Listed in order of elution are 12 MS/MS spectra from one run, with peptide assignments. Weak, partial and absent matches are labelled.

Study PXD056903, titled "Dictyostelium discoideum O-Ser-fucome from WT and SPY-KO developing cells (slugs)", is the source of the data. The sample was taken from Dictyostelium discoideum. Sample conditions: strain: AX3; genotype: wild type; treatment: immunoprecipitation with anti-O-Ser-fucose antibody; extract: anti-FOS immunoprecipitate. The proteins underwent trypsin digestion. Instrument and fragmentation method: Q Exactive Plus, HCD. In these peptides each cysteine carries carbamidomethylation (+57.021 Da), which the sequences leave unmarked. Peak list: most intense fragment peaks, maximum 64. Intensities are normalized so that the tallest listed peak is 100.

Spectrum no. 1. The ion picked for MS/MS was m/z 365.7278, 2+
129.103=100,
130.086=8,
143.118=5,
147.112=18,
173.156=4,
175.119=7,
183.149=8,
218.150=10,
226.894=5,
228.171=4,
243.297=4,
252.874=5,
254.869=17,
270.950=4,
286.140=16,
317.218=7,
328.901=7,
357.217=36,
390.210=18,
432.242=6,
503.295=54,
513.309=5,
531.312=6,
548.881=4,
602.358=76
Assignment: KAVDVAK
Confidence in the match: confident
Calculated monoisotopic mass: 729.4385 Da
Explained intensity: 66%
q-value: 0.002
Marked peaks: {"y(1)-H2O": 129.103, "y(6)": 602.358, "precursor-NH3^2": 357.217, "y(1)": 147.112, "internal AVD": 286.140, "y(2)": 218.150, "y(1)-NH3": 130.086, "y(3)": 317.218, "y(5)": 531.312, "y(4)": 432.242, "b(5)": 513.309}

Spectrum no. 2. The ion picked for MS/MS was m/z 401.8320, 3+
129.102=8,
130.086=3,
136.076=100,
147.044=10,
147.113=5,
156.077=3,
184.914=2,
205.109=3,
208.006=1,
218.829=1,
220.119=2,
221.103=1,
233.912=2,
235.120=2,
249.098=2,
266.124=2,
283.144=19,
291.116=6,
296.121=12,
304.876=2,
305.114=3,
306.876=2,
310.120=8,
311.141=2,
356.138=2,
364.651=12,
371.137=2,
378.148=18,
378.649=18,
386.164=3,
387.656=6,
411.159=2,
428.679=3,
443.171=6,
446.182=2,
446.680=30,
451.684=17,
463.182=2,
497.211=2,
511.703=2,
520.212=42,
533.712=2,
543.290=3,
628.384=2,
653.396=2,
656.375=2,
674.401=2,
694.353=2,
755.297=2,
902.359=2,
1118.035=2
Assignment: unassigned

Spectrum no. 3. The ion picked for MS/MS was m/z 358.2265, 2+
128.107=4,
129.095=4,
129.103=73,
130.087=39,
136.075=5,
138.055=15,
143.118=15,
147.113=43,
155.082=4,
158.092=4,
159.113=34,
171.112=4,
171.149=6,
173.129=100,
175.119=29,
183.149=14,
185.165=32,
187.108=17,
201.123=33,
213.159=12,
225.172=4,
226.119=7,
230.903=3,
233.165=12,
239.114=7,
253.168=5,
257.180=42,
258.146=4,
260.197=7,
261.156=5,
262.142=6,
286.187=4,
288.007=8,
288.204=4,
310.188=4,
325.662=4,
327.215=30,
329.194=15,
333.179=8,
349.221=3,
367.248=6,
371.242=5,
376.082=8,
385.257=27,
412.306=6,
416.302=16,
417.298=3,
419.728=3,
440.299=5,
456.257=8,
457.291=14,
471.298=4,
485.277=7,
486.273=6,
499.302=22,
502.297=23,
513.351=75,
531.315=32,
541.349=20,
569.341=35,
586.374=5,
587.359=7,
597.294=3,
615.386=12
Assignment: unknown

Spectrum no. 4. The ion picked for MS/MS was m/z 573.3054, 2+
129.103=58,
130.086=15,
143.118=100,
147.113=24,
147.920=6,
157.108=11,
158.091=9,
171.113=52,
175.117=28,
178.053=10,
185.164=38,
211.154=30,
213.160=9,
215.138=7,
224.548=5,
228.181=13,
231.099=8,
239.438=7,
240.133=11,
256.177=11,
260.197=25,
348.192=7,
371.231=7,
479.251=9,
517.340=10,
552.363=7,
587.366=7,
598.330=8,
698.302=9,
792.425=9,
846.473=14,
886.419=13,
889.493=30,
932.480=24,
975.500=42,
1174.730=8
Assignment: AVEEAEKEIK
Confidence in the match: probable
Calculated monoisotopic mass: 1144.5976 Da
Explained intensity: 52%
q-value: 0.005
Marked peaks: {"a(2)": 143.118, "y(1)-H2O": 129.103, "b(2)": 171.113, "y(8)": 975.500, "y(2)": 260.197, "y(1)": 147.113, "y(1)-NH3": 130.086, "b(8)": 886.419, "y(4)": 517.340, "y(8)-H2O^2": 479.251, "y(3)-H2O": 371.231}

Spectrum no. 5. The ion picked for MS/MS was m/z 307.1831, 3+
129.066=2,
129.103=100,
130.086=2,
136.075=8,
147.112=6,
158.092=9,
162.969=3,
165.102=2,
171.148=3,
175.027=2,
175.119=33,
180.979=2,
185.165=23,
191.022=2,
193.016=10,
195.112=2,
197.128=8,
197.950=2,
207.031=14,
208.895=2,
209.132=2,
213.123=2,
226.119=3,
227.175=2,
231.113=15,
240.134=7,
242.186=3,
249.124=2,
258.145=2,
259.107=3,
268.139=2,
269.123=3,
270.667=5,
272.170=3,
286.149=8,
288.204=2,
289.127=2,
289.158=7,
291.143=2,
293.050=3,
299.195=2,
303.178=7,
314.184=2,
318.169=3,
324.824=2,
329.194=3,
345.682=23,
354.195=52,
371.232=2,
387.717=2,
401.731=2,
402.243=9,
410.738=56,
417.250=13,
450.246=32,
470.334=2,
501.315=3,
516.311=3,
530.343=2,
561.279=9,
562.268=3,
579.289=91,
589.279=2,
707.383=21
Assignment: VIKEFQR
Confidence in the match: confident
Calculated monoisotopic mass: 918.5287 Da
Explained intensity: 58%
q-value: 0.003
Marked peaks: {"y(4)": 579.289, "y(6)^2": 410.738, "y(5)^2": 354.195, "y(1)": 175.119, "y(3)": 450.246, "a(2)": 185.165, "y(5)-NH3^2": 345.682, "y(5)": 707.383, "y(4)-H2O": 561.279, "y(1)-NH3": 158.092, "y(2)-NH3": 286.149, "y(2)": 303.178, "internal KE-H2O": 240.134, "y(4)-NH3": 562.268, "internal IK": 242.186, "internal IKE": 371.232, "internal KE": 258.145, "y(6)-H2O^2": 401.731}

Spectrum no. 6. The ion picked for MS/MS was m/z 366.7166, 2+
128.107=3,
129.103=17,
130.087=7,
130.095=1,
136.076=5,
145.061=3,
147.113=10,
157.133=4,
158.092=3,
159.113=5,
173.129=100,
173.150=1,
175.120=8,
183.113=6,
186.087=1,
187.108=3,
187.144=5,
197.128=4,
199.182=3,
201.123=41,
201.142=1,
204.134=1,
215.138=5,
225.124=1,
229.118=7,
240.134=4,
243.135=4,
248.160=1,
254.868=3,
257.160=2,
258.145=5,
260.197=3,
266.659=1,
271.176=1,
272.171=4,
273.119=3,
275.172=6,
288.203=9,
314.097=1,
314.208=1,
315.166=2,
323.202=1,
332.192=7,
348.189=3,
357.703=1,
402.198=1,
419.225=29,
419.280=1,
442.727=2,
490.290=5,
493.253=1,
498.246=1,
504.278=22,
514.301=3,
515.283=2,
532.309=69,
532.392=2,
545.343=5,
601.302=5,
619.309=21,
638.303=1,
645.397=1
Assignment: SLLSGQK
Confidence in the match: probable
Calculated monoisotopic mass: 731.4178 Da
Explained intensity: 67%
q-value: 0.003
Marked peaks: {"a(2)": 173.129, "y(5)": 532.309, "b(2)": 201.123, "y(4)": 419.225, "y(1)-H2O": 129.103, "y(1)": 147.113, "y(1)-NH3": 130.087, "y(3)": 332.192, "y(2)": 275.172, "b(2)-H2O": 183.113, "y(2)-NH3": 258.145, "y(5)-H2O": 514.301, "internal SGQ": 273.119, "internal SG": 145.061, "internal GQ-CO": 158.092, "y(3)-NH3": 315.166, "y(5)-NH3": 515.283, "y(2)-H2O": 257.160, "b(3)": 314.208, "y(4)-NH3": 402.198, "internal GQ": 186.087, "y(5)^2": 266.659, "y(6)": 645.397, "y(6)^2": 323.202}

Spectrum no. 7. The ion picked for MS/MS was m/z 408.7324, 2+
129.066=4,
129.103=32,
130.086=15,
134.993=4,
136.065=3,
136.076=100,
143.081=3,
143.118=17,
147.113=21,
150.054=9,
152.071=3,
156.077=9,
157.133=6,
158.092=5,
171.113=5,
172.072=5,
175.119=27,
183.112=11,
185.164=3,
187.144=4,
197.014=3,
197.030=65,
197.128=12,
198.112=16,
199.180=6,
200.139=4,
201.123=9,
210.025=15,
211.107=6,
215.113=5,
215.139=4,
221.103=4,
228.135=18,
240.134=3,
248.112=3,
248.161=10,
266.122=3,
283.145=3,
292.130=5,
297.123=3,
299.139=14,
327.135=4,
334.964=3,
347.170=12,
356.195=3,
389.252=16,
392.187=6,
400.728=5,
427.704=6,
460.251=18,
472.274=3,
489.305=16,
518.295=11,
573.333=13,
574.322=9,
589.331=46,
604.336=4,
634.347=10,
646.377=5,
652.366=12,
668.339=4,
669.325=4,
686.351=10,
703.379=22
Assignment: LNAETLR
Confidence in the match: probable
Calculated monoisotopic mass: 815.4501 Da
Explained intensity: 22%
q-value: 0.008
Marked peaks: {"y(5)": 589.331, "y(1)": 175.119, "y(6)": 703.379, "b(2)": 228.135, "y(3)": 389.252, "y(4)": 518.295, "y(6)-NH3": 686.351, "b(2)-NH3": 211.107, "y(1)-NH3": 158.092, "a(2)": 200.139}

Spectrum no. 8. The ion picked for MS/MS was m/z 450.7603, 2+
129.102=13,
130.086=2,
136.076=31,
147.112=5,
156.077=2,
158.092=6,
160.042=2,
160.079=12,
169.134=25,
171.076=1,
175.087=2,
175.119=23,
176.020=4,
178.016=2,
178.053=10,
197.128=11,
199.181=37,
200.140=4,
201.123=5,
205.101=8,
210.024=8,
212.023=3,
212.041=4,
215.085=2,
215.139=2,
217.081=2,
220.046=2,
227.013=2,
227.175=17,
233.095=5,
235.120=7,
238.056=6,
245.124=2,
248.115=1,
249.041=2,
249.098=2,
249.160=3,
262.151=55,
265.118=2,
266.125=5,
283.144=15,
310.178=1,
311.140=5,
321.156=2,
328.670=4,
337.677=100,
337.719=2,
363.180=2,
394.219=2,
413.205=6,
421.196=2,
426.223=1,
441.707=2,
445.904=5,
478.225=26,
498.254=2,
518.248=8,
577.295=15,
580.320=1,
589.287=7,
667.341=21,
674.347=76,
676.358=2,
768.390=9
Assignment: ILPVTDSR
Confidence in the match: probable
Calculated monoisotopic mass: 899.5076 Da
Explained intensity: 63%
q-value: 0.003
Marked peaks: {"y(6)^2": 337.677, "y(6)": 674.347, "y(2)": 262.151, "a(2)": 199.181, "y(4)": 478.225, "internal PV-CO": 169.134, "y(1)": 175.119, "b(2)": 227.175, "y(5)": 577.295, "internal PV": 197.128, "y(1)-NH3": 158.092, "internal PVTD": 413.205, "internal VT": 201.123, "y(6)-H2O^2": 328.670, "internal TD": 217.081, "y(2)-NH3": 245.124, "y(7)^2": 394.219}

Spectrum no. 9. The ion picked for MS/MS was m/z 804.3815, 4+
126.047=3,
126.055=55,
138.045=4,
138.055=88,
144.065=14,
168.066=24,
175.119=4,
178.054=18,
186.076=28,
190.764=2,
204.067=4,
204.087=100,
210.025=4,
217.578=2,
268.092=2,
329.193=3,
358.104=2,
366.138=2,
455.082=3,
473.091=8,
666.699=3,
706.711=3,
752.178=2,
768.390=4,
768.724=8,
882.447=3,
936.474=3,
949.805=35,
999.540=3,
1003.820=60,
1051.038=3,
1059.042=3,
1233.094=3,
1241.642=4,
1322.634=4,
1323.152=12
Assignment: unidentified

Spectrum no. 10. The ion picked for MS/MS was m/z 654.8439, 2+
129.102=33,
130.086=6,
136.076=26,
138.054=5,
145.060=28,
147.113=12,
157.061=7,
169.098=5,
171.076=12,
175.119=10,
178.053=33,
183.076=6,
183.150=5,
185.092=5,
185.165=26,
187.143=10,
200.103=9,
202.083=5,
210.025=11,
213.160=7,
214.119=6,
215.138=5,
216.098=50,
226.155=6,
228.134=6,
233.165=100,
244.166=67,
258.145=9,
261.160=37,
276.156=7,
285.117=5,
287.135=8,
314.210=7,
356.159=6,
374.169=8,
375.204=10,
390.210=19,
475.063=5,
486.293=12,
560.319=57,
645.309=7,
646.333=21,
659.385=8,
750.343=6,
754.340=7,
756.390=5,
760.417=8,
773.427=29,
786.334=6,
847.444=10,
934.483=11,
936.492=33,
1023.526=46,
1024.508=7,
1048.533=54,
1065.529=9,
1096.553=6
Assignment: FINSSSTQSIPK
Confidence in the match: probable
Calculated monoisotopic mass: 1307.6721 Da
Explained intensity: 40%
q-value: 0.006
Marked peaks: {"a(2)": 233.165, "y(2)": 244.166, "y(10)": 1048.533, "b(2)": 261.160, "y(1)-H2O": 129.102, "precursor-NH3^2": 646.333, "y(1)": 147.113, "y(9)": 934.483, "y(8)": 847.444, "b(3)": 375.204, "b(10)": 1065.529, "y(7)": 760.417, "y(1)-NH3": 130.086, "y(2)-H2O": 226.155}

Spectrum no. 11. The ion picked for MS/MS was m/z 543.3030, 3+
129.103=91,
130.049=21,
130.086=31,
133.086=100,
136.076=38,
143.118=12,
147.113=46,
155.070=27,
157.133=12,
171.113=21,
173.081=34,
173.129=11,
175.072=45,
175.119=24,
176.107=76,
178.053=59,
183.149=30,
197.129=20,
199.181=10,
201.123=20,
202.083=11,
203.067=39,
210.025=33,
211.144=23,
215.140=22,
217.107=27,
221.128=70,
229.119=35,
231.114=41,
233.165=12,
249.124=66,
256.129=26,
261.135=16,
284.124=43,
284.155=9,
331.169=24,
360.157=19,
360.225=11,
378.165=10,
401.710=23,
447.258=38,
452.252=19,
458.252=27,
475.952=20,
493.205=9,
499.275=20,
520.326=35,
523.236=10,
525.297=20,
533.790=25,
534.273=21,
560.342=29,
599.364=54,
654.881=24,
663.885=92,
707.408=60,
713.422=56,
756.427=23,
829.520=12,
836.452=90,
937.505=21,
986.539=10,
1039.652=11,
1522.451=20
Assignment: DSVEASPLIEQAIKK
Confidence in the match: probable
Calculated monoisotopic mass: 1626.8829 Da
Explained intensity: 31%
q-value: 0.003
Marked peaks: {"y(12)^2": 663.885, "y(1)-H2O": 129.103, "y(13)^2": 713.422, "y(11)^2": 599.364, "y(1)": 147.113, "a(2)": 175.072, "b(3)-H2O": 284.124, "b(2)": 203.067, "y(9)^2": 520.326, "y(1)-NH3": 130.086, "internal ASP": 256.129, "y(12)-H2O^2": 654.881, "y(13)^3": 475.952, "y(7)": 829.520, "y(9)": 1039.652}
Probable co-eluting peptide: FTEFLSNVK, charge 2, m/z 542.79; its peaks: b(2) 249.124, y(3) 360.225, b(3) 378.165, y(4) 447.258, y(5) 560.342, y(6) 707.408, y(7) 836.452, y(8) 937.505

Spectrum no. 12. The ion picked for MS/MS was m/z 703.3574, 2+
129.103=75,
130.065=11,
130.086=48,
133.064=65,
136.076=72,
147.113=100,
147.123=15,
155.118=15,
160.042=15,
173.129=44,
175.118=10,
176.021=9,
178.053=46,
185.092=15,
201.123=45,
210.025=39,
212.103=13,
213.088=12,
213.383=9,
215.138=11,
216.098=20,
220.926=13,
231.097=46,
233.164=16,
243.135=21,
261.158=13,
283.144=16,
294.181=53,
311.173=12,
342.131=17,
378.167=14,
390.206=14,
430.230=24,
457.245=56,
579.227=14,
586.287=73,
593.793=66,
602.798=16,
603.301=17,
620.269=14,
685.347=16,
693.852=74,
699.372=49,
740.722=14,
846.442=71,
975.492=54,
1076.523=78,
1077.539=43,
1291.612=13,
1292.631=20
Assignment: unknown